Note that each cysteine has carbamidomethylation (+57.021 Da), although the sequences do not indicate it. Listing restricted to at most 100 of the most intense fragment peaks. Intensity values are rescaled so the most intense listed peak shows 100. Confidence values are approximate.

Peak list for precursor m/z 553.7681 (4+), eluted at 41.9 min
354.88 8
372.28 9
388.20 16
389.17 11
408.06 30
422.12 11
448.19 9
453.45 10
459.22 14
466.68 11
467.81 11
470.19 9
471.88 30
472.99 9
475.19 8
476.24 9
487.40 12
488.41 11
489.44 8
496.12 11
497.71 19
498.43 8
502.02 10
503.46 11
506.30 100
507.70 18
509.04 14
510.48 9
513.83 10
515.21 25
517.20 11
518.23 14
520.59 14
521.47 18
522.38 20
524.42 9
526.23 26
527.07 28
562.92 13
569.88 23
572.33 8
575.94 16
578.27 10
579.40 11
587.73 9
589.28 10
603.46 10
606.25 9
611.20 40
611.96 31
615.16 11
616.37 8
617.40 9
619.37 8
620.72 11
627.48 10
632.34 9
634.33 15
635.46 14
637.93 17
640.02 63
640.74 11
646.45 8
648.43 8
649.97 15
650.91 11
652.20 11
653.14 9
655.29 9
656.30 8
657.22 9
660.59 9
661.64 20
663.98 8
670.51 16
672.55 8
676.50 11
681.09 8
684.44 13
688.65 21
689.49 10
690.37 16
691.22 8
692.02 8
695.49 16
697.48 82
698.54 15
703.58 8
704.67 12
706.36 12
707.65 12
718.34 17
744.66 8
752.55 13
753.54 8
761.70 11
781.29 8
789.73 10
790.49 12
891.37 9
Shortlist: {"TKEQFGQDGPIS[Dehydrated]VHCSAGVGR": "85%"}
Modifications: dehydration on S12; Chemical formula: C93H146N30O31S; Theoretical neutral mass: 2211.0491 Da; Precursor error: -2.6 ppm; Explained intensity: 24%; Bond coverage: 9 of 20; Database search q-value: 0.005; Order not fixed by the main ion series: T1-F5, G6-Q7, S12-H14, C15-S16, G18-R21
Identified fragments: 388.20 -> y4, 459.22 -> y5, 506.30 -> y10^2, 562.92 -> y11^2, 611.20 -> y12^2, 634.33 -> b5, 640.02 -> y13^2, 697.48 -> y14^2, 706.36 -> y7

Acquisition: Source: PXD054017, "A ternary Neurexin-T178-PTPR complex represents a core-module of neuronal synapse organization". The study covers Mus musculus and Rattus norvegicus. Brain or neuron membrane fractions solubilized in CL-91, affinity-purified, run briefly on SDS-PAGE, lanes cut in two sections, in-gel trypsin digest; nanoLC C18, acetic acid/acetonitrile gradient, Orbitrap Elite (CID top10) or Q Exactive HF-X (HCD top25), positive mode. The sample: material: brain membrane fraction; treatment: affinity purification with anti-PTPRS; method: Orbitrap Elite, CID top10. Digestion was done with trypsin. These are CID spectra. MS2 resolution: low (0.5 m/z tolerance).